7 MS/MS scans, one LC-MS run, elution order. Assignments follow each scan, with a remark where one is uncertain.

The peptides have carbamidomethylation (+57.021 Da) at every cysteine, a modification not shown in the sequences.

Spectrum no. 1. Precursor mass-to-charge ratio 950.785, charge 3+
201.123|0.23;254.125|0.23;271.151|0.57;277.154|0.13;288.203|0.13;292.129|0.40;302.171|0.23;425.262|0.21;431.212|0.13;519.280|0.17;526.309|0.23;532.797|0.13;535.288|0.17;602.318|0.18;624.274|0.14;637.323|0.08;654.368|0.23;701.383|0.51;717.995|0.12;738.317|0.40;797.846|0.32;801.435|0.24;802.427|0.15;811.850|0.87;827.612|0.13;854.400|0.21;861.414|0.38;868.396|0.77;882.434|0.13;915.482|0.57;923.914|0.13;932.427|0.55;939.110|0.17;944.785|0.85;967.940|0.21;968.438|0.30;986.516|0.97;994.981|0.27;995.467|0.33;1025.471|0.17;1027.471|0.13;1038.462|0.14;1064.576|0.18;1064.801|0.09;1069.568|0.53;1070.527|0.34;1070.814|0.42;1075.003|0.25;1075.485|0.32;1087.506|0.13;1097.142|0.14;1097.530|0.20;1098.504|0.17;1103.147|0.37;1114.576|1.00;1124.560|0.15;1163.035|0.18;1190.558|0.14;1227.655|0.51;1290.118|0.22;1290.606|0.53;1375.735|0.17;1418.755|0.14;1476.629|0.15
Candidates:
  NRPPHVCPECGGNFLQANFQTHLR with an M+1 precursor (confidence 90%)
Elemental formula: C122H185N41O35S2 | Intensity explained: 57% | Protein's organism: Homo sapiens | Precursor neutral mass: 2849.333 Da (M+1 peak)
Peak identities:
201.123|0.23 <unassigned>;254.125|0.23 <b(2)-NH3>;271.151|0.57 <b(2)>;277.154|0.13 <unassigned>;288.203|0.13 <y(2)>;292.129|0.40 <unassigned>;302.171|0.23 <unassigned>;425.262|0.21 <y(3)>;431.212|0.13 <b(7)^2>;519.280|0.17 <unassigned>;526.309|0.23 <y(4)>;532.797|0.13 <unassigned>;535.288|0.17 <unassigned>;602.318|0.18 <b(5)>;624.274|0.14 <b(10)^2>;637.323|0.08 <unassigned>;654.368|0.23 <y(5)>;701.383|0.51 <b(6)>;717.995|0.12 <unassigned>;738.317|0.40 <b(13)^2>;797.846|0.32 <unassigned>;801.435|0.24 <y(6)>;802.427|0.15 <unassigned>;811.850|0.87 <b(14)^2>;827.612|0.13 <unassigned>;854.400|0.21 <unassigned>;861.414|0.38 <b(7)>;868.396|0.77 <b(15)^2>;882.434|0.13 <unassigned>;915.482|0.57 <y(7)>;923.914|0.13 <b(16)-NH3^2>;932.427|0.55 <b(16)^2>;939.110|0.17 <unassigned>;944.785|0.85 <prec-NH3^3>;967.940|0.21 <b(17)^2>;968.438|0.30 <b(17)^2+i>;986.516|0.97 <y(8)>;994.981|0.27 <y(17)^2>;995.467|0.33 <unassigned>;1025.471|0.17 <unassigned>;1027.471|0.13 <unassigned>;1038.462|0.14 <unassigned>;1064.576|0.18 <unassigned>;1064.801|0.09 <unassigned>;1069.568|0.53 <unassigned>;1070.527|0.34 <unassigned>;1070.814|0.42 <unassigned>;1075.003|0.25 <unassigned>;1075.485|0.32 <unassigned>;1087.506|0.13 <b(9)>;1097.142|0.14 <unassigned>;1097.530|0.20 <unassigned>;1098.504|0.17 <b(19)^2>;1103.147|0.37 <unassigned>;1114.576|1.00 <y(9)>;1124.560|0.15 <unassigned>;1163.035|0.18 <unassigned>;1190.558|0.14 <unassigned>;1227.655|0.51 <y(10)>;1290.118|0.22 <unassigned>;1290.606|0.53 <unassigned>;1375.735|0.17 <unassigned>;1418.755|0.14 <unassigned>;1476.629|0.15 <unassigned>

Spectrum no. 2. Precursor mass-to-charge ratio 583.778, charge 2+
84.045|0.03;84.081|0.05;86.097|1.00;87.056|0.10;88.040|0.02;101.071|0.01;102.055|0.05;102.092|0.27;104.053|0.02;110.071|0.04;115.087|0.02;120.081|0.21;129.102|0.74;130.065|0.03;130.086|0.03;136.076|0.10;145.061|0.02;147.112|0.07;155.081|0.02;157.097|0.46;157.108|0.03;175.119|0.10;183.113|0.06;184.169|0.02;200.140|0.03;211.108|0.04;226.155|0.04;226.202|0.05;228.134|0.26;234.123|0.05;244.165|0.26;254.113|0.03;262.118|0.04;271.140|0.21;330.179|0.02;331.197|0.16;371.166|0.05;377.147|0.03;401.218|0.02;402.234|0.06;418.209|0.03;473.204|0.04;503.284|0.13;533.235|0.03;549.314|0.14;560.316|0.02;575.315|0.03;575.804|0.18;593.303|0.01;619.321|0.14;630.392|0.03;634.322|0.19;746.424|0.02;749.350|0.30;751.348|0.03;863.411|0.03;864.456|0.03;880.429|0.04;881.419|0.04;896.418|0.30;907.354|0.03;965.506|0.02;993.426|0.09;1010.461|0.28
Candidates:
  [+43.0058]-LNFDMTASPK (confidence 99%)
Elemental formula: C50H79N13O17S | Intensity explained: 70% | Protein's organism: Homo sapiens | Precursor neutral mass: 1165.541 Da
Peak identities:
84.045|0.03 <unassigned>;84.081|0.05 <immonium K-NH3>;86.097|1.00 <immonium L/I>;87.056|0.10 <immonium N>;88.040|0.02 <immonium D>;101.071|0.01 <unassigned>;102.055|0.05 <unassigned>;102.092|0.27 <unassigned>;104.053|0.02 <immonium M>;110.071|0.04 <unassigned>;115.087|0.02 <unassigned>;120.081|0.21 <immonium F>;129.102|0.74 <a(1)>;130.065|0.03 <unassigned>;130.086|0.03 <y(1)-NH3>;136.076|0.10 <unassigned>;145.061|0.02 <unassigned>;147.112|0.07 <y(1)>;155.081|0.02 <unassigned>;157.097|0.46 <b(1)>;157.108|0.03 <unassigned>;175.119|0.10 <unassigned>;183.113|0.06 <unassigned>;184.169|0.02 <unassigned>;200.140|0.03 <unassigned>;211.108|0.04 <unassigned>;226.155|0.04 <y(2)-H2O>;226.202|0.05 <unassigned>;228.134|0.26 <unassigned>;234.123|0.05 <int NF-CO>;244.165|0.26 <y(2)>;254.113|0.03 <b(2)-NH3>;262.118|0.04 <int NF>;271.140|0.21 <b(2)>;330.179|0.02 <unassigned>;331.197|0.16 <y(3)>;371.166|0.05 <unassigned>;377.147|0.03 <int NFD>;401.218|0.02 <unassigned>;402.234|0.06 <y(4)>;418.209|0.03 <b(3)>;473.204|0.04 <unassigned>;503.284|0.13 <y(5)>;533.235|0.03 <b(4)>;549.314|0.14 <unassigned>;560.316|0.02 <unassigned>;575.315|0.03 <unassigned>;575.804|0.18 <unassigned>;593.303|0.01 <unassigned>;619.321|0.14 <unassigned>;630.392|0.03 <unassigned>;634.322|0.19 <y(6)>;746.424|0.02 <unassigned>;749.350|0.30 <y(7)>;751.348|0.03 <unassigned>;863.411|0.03 <unassigned>;864.456|0.03 <unassigned>;880.429|0.04 <unassigned>;881.419|0.04 <unassigned>;896.418|0.30 <y(8)>;907.354|0.03 <unassigned>;965.506|0.02 <unassigned>;993.426|0.09 <y(9)-NH3>;1010.461|0.28 <y(9)>

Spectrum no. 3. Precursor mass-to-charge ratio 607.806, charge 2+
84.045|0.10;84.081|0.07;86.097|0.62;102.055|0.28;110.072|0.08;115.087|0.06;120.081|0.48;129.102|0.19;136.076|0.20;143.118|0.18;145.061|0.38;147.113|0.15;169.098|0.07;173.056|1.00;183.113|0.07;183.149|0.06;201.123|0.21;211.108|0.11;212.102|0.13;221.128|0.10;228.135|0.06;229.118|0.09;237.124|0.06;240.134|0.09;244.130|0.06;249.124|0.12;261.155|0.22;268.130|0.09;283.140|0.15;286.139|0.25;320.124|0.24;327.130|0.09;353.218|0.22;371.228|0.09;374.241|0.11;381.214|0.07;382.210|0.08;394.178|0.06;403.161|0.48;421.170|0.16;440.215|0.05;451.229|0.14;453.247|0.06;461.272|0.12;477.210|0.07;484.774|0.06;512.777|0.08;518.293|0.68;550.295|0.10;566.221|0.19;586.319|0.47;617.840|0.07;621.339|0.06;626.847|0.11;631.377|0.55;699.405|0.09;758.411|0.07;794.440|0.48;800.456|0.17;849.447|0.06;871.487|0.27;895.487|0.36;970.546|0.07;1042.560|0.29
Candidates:
  [+43.0058]-EFTYIGSLNK (confidence 99%)
Elemental formula: C55H83N13O18 | Intensity explained: 68% | Protein's organism: Homo sapiens | Precursor neutral mass: 1213.597 Da
Peak identities:
84.045|0.10 <immonium E-H2O>;84.081|0.07 <immonium K-NH3>;86.097|0.62 <immonium L/I>;102.055|0.28 <immonium E>;110.072|0.08 <unassigned>;115.087|0.06 <unassigned>;120.081|0.48 <immonium F>;129.102|0.19 <y(1)-H2O>;136.076|0.20 <immonium Y>;143.118|0.18 <unassigned>;145.061|0.38 <a(1)>;147.113|0.15 <y(1)>;169.098|0.07 <unassigned>;173.056|1.00 <b(1)>;183.113|0.07 <int SL-H2O>;183.149|0.06 <unassigned>;201.123|0.21 <int SL>;211.108|0.11 <unassigned>;212.102|0.13 <unassigned>;221.128|0.10 <int FT-CO>;228.135|0.06 <int LN>;229.118|0.09 <unassigned>;237.124|0.06 <unassigned>;240.134|0.09 <unassigned>;244.130|0.06 <y(2)-NH3>;249.124|0.12 <int FT>;261.155|0.22 <y(2)>;268.130|0.09 <unassigned>;283.140|0.15 <unassigned>;286.139|0.25 <unassigned>;320.124|0.24 <b(2)>;327.130|0.09 <unassigned>;353.218|0.22 <unassigned>;371.228|0.09 <int IGSL>;374.241|0.11 <y(3)>;381.214|0.07 <unassigned>;382.210|0.08 <unassigned>;394.178|0.06 <unassigned>;403.161|0.48 <b(3)-H2O>;421.170|0.16 <b(3)>;440.215|0.05 <unassigned>;451.229|0.14 <unassigned>;453.247|0.06 <unassigned>;461.272|0.12 <y(4)>;477.210|0.07 <unassigned>;484.774|0.06 <unassigned>;512.777|0.08 <y(9)-H2O^2>;518.293|0.68 <y(5)>;550.295|0.10 <unassigned>;566.221|0.19 <b(4)-H2O>;586.319|0.47 <unassigned>;617.840|0.07 <unassigned>;621.339|0.06 <unassigned>;626.847|0.11 <unassigned>;631.377|0.55 <y(6)>;699.405|0.09 <unassigned>;758.411|0.07 <unassigned>;794.440|0.48 <y(7)>;800.456|0.17 <unassigned>;849.447|0.06 <unassigned>;871.487|0.27 <unassigned>;895.487|0.36 <y(8)>;970.546|0.07 <unassigned>;1042.560|0.29 <y(9)>

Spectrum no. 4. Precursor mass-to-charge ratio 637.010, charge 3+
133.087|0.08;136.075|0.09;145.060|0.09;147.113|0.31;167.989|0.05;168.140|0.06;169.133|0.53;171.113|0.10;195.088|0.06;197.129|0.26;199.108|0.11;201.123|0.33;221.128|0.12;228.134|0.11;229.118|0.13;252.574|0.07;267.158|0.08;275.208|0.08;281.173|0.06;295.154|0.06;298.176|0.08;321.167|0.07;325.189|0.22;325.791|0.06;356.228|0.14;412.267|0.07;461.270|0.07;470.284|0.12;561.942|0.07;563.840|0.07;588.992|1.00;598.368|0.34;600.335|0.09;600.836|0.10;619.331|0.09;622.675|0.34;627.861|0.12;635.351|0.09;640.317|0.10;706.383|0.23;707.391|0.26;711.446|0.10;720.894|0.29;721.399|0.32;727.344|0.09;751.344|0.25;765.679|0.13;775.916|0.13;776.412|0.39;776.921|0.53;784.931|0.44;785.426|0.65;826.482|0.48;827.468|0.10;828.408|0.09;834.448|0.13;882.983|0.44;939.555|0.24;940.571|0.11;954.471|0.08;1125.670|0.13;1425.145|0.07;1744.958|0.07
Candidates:
  [+43.0058]-TPVQWESVLDLSVHKK (confidence 99%)
Elemental formula: C86H137N23O26 | Intensity explained: 59% | Protein's organism: Homo sapiens | Precursor neutral mass: 1908.008 Da
Peak identities:
133.087|0.08 <unassigned>;136.075|0.09 <unassigned>;145.060|0.09 <b(1)>;147.113|0.31 <y(1)>;167.989|0.05 <unassigned>;168.140|0.06 <unassigned>;169.133|0.53 <unassigned>;171.113|0.10 <unassigned>;195.088|0.06 <unassigned>;197.129|0.26 <unassigned>;199.108|0.11 <unassigned>;201.123|0.33 <unassigned>;221.128|0.12 <unassigned>;228.134|0.11 <unassigned>;229.118|0.13 <unassigned>;252.574|0.07 <unassigned>;267.158|0.08 <unassigned>;275.208|0.08 <y(2)>;281.173|0.06 <unassigned>;295.154|0.06 <unassigned>;298.176|0.08 <unassigned>;321.167|0.07 <unassigned>;325.189|0.22 <int PVQ>;325.791|0.06 <unassigned>;356.228|0.14 <y(6)^2>;412.267|0.07 <y(3)>;461.270|0.07 <unassigned>;470.284|0.12 <y(8)^2>;561.942|0.07 <unassigned>;563.840|0.07 <unassigned>;588.992|1.00 <y(15)^3>;598.368|0.34 <y(5)>;600.335|0.09 <unassigned>;600.836|0.10 <unassigned>;619.331|0.09 <y(11)-NH3^2>;622.675|0.34 <unassigned>;627.861|0.12 <y(11)^2>;635.351|0.09 <unassigned>;640.317|0.10 <unassigned>;706.383|0.23 <unassigned>;707.391|0.26 <unassigned>;711.446|0.10 <y(6)>;720.894|0.29 <y(12)^2>;721.399|0.32 <y(12)^2+i>;727.344|0.09 <int PVQWES>;751.344|0.25 <unassigned>;765.679|0.13 <unassigned>;775.916|0.13 <y(13)-H2O^2>;776.412|0.39 <y(13)-NH3^2>;776.921|0.53 <y(13)-NH3^2+i>;784.931|0.44 <y(13)^2>;785.426|0.65 <y(13)^2+i>;826.482|0.48 <y(7)>;827.468|0.10 <unassigned>;828.408|0.09 <unassigned>;834.448|0.13 <y(14)^2>;882.983|0.44 <y(15)^2>;939.555|0.24 <y(8)>;940.571|0.11 <unassigned>;954.471|0.08 <unassigned>;1125.670|0.13 <y(10)>;1425.145|0.07 <unassigned>;1744.958|0.07 <unassigned>

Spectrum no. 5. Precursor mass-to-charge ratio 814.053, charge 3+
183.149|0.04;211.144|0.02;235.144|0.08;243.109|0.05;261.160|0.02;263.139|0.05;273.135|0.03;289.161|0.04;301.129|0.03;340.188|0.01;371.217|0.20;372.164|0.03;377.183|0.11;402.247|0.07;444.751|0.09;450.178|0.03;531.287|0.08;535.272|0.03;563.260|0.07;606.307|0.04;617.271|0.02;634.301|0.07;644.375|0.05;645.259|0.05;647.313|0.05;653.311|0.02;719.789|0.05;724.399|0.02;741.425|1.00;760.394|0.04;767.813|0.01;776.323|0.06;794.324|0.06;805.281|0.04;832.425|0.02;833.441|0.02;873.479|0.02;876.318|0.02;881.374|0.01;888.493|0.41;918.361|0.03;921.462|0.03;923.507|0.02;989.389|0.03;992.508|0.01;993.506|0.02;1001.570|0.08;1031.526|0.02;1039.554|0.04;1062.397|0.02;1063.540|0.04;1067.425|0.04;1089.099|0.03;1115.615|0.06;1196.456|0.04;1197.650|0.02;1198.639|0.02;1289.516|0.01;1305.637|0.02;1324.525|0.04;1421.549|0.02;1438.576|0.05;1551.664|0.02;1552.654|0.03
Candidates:
  YVNWACSGEEQNLFPLEINR with an M+1 precursor (confidence 90%)
Elemental formula: C108H159N29O34S | Intensity explained: 81% | Protein's organism: Homo sapiens | Precursor neutral mass: 2439.137 Da (M+1 peak)
Peak identities:
183.149|0.04 <int PL-CO>;211.144|0.02 <int PL>;235.144|0.08 <a(2)>;243.109|0.05 <int QN>;261.160|0.02 <int LF>;263.139|0.05 <b(2)>;273.135|0.03 <int NW-CO>;289.161|0.04 <y(2)>;301.129|0.03 <int NW>;340.188|0.01 <int PLE>;371.217|0.20 <y(6)^2>;372.164|0.03 <int NWA>;377.183|0.11 <b(3)>;402.247|0.07 <y(3)>;444.751|0.09 <y(7)^2>;450.178|0.03 <unassigned>;531.287|0.08 <y(4)>;535.272|0.03 <unassigned>;563.260|0.07 <b(4)>;606.307|0.04 <a(5)>;617.271|0.02 <b(5)-NH3>;634.301|0.07 <b(5)>;644.375|0.05 <y(5)>;645.259|0.05 <unassigned>;647.313|0.05 <unassigned>;653.311|0.02 <unassigned>;719.789|0.05 <unassigned>;724.399|0.02 <y(6)-NH3>;741.425|1.00 <y(6)>;760.394|0.04 <unassigned>;767.813|0.01 <unassigned>;776.323|0.06 <b(6)-H2O>;794.324|0.06 <b(6)>;805.281|0.04 <unassigned>;832.425|0.02 <unassigned>;833.441|0.02 <unassigned>;873.479|0.02 <unassigned>;876.318|0.02 <unassigned>;881.374|0.01 <b(7)>;888.493|0.41 <y(7)>;918.361|0.03 <unassigned>;921.462|0.03 <unassigned>;923.507|0.02 <unassigned>;989.389|0.03 <unassigned>;992.508|0.01 <unassigned>;993.506|0.02 <unassigned>;1001.570|0.08 <y(8)>;1031.526|0.02 <unassigned>;1039.554|0.04 <unassigned>;1062.397|0.02 <unassigned>;1063.540|0.04 <unassigned>;1067.425|0.04 <b(9)>;1089.099|0.03 <unassigned>;1115.615|0.06 <y(9)>;1196.456|0.04 <b(10)>;1197.650|0.02 <unassigned>;1198.639|0.02 <unassigned>;1289.516|0.01 <unassigned>;1305.637|0.02 <unassigned>;1324.525|0.04 <b(11)>;1421.549|0.02 <b(12)-NH3>;1438.576|0.05 <b(12)>;1551.664|0.02 <b(13)>;1552.654|0.03 <b(13)+i>

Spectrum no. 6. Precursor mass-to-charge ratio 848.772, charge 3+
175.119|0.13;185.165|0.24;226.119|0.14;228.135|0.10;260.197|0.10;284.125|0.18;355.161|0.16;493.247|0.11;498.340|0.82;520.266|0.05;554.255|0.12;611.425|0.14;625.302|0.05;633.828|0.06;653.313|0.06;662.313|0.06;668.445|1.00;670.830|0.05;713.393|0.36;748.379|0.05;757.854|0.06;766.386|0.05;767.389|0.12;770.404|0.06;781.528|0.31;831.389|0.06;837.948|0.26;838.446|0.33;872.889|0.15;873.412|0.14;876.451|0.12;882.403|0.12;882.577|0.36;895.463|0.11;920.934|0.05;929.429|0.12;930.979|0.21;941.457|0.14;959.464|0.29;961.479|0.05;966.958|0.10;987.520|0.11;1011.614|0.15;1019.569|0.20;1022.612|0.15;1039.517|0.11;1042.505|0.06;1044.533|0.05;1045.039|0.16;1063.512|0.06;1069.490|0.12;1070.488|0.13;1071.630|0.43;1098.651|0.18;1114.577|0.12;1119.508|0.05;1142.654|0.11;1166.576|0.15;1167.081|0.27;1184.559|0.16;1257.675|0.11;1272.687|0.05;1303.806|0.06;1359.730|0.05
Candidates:
  FPHLTFESPQ[+0.9840]SSSSETLGIPLIR (confidence 60%)
  FPHLTFESPQSSSSETLGIPLIR with an M+1 precursor (confidence 30%)
Deamidation and a 13C precursor both add about 1 Da.
Protein's organism: Homo sapiens | Precursor neutral mass: 2543.294 Da
Peak identities (top candidate):
175.119|0.13 <y(1)>;185.165|0.24 <unassigned>;226.119|0.14 <unassigned>;228.135|0.10 <unassigned>;260.197|0.10 <unassigned>;284.125|0.18 <unassigned>;355.161|0.16 <unassigned>;493.247|0.11 <unassigned>;498.340|0.82 <y(4)>;520.266|0.05 <unassigned>;554.255|0.12 <unassigned>;611.425|0.14 <y(5)>;625.302|0.05 <unassigned>;633.828|0.06 <unassigned>;653.313|0.06 <unassigned>;662.313|0.06 <unassigned>;668.445|1.00 <y(6)>;670.830|0.05 <unassigned>;713.393|0.36 <unassigned>;748.379|0.05 <unassigned>;757.854|0.06 <unassigned>;766.386|0.05 <unassigned>;767.389|0.12 <unassigned>;770.404|0.06 <unassigned>;781.528|0.31 <y(7)>;831.389|0.06 <unassigned>;837.948|0.26 <unassigned>;838.446|0.33 <unassigned>;872.889|0.15 <unassigned>;873.412|0.14 <unassigned>;876.451|0.12 <unassigned>;882.403|0.12 <unassigned>;882.577|0.36 <y(8)>;895.463|0.11 <unassigned>;920.934|0.05 <unassigned>;929.429|0.12 <unassigned>;930.979|0.21 <unassigned>;941.457|0.14 <b(8)-H2O>;959.464|0.29 <b(8)>;961.479|0.05 <unassigned>;966.958|0.10 <unassigned>;987.520|0.11 <unassigned>;1011.614|0.15 <y(9)>;1019.569|0.20 <unassigned>;1022.612|0.15 <unassigned>;1039.517|0.11 <unassigned>;1042.505|0.06 <unassigned>;1044.533|0.05 <unassigned>;1045.039|0.16 <unassigned>;1063.512|0.06 <b(20)-H2O^2>;1069.490|0.12 <unassigned>;1070.488|0.13 <unassigned>;1071.630|0.43 <unassigned>;1098.651|0.18 <y(10)>;1114.577|0.12 <unassigned>;1119.508|0.05 <unassigned>;1142.654|0.11 <unassigned>;1166.576|0.15 <unassigned>;1167.081|0.27 <unassigned>;1184.559|0.16 <unassigned>;1257.675|0.11 <unassigned>;1272.687|0.05 <unassigned>;1303.806|0.06 <unassigned>;1359.730|0.05 <unassigned>

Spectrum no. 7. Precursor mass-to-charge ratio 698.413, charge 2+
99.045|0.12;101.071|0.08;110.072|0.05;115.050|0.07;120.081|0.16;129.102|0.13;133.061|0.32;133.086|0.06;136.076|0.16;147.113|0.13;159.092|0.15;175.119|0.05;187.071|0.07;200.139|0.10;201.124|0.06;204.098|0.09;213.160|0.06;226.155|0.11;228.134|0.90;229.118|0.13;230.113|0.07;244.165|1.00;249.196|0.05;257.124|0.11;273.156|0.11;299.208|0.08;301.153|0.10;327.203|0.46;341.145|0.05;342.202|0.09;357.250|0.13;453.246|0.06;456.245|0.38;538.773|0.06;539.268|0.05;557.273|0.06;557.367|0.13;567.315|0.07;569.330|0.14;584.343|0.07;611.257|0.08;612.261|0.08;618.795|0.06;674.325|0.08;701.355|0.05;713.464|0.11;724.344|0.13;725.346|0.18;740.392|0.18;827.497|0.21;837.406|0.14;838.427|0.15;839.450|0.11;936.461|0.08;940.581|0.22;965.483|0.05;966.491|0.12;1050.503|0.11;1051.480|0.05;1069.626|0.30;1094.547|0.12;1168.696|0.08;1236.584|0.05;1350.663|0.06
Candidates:
  [+43.0058]-ALVELNGVSLIPK (confidence 99%)
Elemental formula: C63H110N16O19 | Intensity explained: 56% | Protein's organism: Homo sapiens | Precursor neutral mass: 1394.811 Da
Peak identities:
99.045|0.12 <unassigned>;101.071|0.08 <unassigned>;110.072|0.05 <unassigned>;115.050|0.07 <b(1)>;120.081|0.16 <unassigned>;129.102|0.13 <y(1)-H2O>;133.061|0.32 <unassigned>;133.086|0.06 <unassigned>;136.076|0.16 <unassigned>;147.113|0.13 <y(1)>;159.092|0.15 <unassigned>;175.119|0.05 <unassigned>;187.071|0.07 <unassigned>;200.139|0.10 <a(2)>;201.124|0.06 <int SL>;204.098|0.09 <unassigned>;213.160|0.06 <int LV>;226.155|0.11 <y(2)-H2O>;228.134|0.90 <b(2)>;229.118|0.13 <int VE>;230.113|0.07 <unassigned>;244.165|1.00 <y(2)>;249.196|0.05 <unassigned>;257.124|0.11 <unassigned>;273.156|0.11 <unassigned>;299.208|0.08 <a(3)>;301.153|0.10 <unassigned>;327.203|0.46 <b(3)>;341.145|0.05 <unassigned>;342.202|0.09 <int LVE>;357.250|0.13 <y(3)>;453.246|0.06 <unassigned>;456.245|0.38 <b(4)>;538.773|0.06 <unassigned>;539.268|0.05 <unassigned>;557.273|0.06 <unassigned>;557.367|0.13 <y(5)>;567.315|0.07 <unassigned>;569.330|0.14 <b(5)>;584.343|0.07 <unassigned>;611.257|0.08 <unassigned>;612.261|0.08 <unassigned>;618.795|0.06 <unassigned>;674.325|0.08 <unassigned>;701.355|0.05 <unassigned>;713.464|0.11 <unassigned>;724.344|0.13 <unassigned>;725.346|0.18 <unassigned>;740.392|0.18 <b(7)>;827.497|0.21 <y(8)>;837.406|0.14 <unassigned>;838.427|0.15 <unassigned>;839.450|0.11 <unassigned>;936.461|0.08 <unassigned>;940.581|0.22 <y(9)>;965.483|0.05 <unassigned>;966.491|0.12 <unassigned>;1050.503|0.11 <unassigned>;1051.480|0.05 <unassigned>;1069.626|0.30 <y(10)>;1094.547|0.12 <unassigned>;1168.696|0.08 <y(11)>;1236.584|0.05 <unassigned>;1350.663|0.06 <unassigned>

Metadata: Origin (species): Homo sapiens. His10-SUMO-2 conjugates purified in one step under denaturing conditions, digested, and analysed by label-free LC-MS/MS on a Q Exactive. Recorded for this sample: strain: U2OS; treatment: hydroxyurea; time: 2 h; extract: His10-SUMO-2 conjugate purification (denaturing). Enzyme used for proteolysis: trypsin. These are HCD spectra.